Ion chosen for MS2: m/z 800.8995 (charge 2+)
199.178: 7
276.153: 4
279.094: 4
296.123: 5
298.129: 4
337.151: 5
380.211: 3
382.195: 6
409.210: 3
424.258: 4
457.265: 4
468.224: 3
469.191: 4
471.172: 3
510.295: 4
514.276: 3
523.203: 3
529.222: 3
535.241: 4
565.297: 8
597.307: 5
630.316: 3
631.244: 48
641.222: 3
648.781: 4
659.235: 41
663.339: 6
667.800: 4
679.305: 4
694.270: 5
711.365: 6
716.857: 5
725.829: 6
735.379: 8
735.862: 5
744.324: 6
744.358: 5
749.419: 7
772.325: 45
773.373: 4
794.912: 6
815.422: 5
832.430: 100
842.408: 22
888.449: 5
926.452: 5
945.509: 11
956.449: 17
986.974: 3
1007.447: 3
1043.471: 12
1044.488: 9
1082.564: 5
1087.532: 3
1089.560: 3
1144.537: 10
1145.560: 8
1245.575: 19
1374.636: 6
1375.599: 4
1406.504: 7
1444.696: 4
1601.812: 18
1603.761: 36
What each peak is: 510.30 -> y4 | 711.37 -> y6 | 842.41 -> y7 | 956.45 -> y8 | 1043.47 -> y9 | 1144.54 -> y10 | 1245.58 -> y11 | 1374.64 -> y12 | 744.36 -> y13^2 | 457.27 -> b4 | 679.31 -> y12-NH3^2 | 199.18 -> a2
Proposed sequence: LIETTSNMNSSYIK (firm)
Modifications: none
Calculated monoisotopic mass: 1599.7814 Da
Precursor mass error: +1.9 ppm
Matched intensity: 18%
Cleavages seen: 9 of 13
Species: Mus musculus
Neutral mass: 1599.784 Da

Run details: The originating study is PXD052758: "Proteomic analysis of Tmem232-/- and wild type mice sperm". Species sampled: Mus musculus. Experimental condition: material: sperm from caudal epididymis; time: 8 weeks old; multiplexed genotypes: Tmem232 knockout and wild type. The digest was prepared with trypsin. The measurements were made on timsTOF Pro. The software merged each recognised isotope cluster into one peak at charge 1.